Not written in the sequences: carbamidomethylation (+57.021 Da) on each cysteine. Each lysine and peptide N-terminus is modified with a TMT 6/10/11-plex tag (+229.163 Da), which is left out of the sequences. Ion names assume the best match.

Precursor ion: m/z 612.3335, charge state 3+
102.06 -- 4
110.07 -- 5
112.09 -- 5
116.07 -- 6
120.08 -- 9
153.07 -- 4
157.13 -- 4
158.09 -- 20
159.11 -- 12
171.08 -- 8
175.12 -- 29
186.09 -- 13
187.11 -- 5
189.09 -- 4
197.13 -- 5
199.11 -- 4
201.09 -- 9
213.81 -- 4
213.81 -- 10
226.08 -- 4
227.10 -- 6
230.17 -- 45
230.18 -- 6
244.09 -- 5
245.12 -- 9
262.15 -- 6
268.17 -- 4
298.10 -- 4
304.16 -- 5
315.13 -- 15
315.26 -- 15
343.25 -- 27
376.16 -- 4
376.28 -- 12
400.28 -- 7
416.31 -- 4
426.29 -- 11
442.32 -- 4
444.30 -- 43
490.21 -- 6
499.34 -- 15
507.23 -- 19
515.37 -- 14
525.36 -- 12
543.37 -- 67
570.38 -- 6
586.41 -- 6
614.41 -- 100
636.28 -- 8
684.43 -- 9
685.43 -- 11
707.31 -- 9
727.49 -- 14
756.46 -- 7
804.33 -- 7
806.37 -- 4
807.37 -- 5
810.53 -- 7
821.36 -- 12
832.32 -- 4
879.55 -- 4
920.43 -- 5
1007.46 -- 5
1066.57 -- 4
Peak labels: 175.12 [y1 +R], 262.15 [y2 +S], 507.23 [y4 +NM], 636.28 [y5 +E], 707.31 [y6 +A], 821.36 [y7 +N], 920.43 [y8 +V], 1007.46 [y9 +S], 343.25 [b1 +L], 444.30 [b2 +T], 543.37 [b3 +V], 614.41 [b4 +A], 727.49 [b5 +L], 158.09 [y1-NH3], 245.12 [y2-NH3], 376.16 [y3-NH3], 490.21 [y4-NH3], 804.33 [y7-NH3], 426.29 [b2-H2O], 525.36 [b3-H2O], 810.53 [b6-H2O], 315.26 [a1], 416.31 [a2], 515.37 [a3], 586.41 [a4], 159.11 [internal-SV-CO], 171.08 [internal-TS-H2O], 186.09 [internal-NA], 187.11 [internal-SV], 189.09 [internal-TS], 201.09 [internal-AE], 226.08 [internal-EN-H2O], 244.09 [internal-EN], 315.13 [internal-NAE], 102.06 [imm(E)], 112.09 [imm(R-NH3)], 230.17 [tag ion]
Leading candidate: LTVALTSVNAENMSR (99%)
Explained intensity: 78%
Backbone bonds with an ion: 13 of 14
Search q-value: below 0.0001
Measured neutral mass: 1833.979 Da

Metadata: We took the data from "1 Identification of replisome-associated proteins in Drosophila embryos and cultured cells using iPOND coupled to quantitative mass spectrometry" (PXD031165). In terms of species, the sample is from Drosophila melanogaster. Sample conditions: material: whole embryos; time: 3-5 h after egg laying (post-MZT); extract: iPOND streptavidin pull-down of EdU-labelled nascent chromatin; multiplexed conditions: EdU pulse and thymidine chase replicates. Protein cleavage by trypsin. Fragmentation mode: HCD.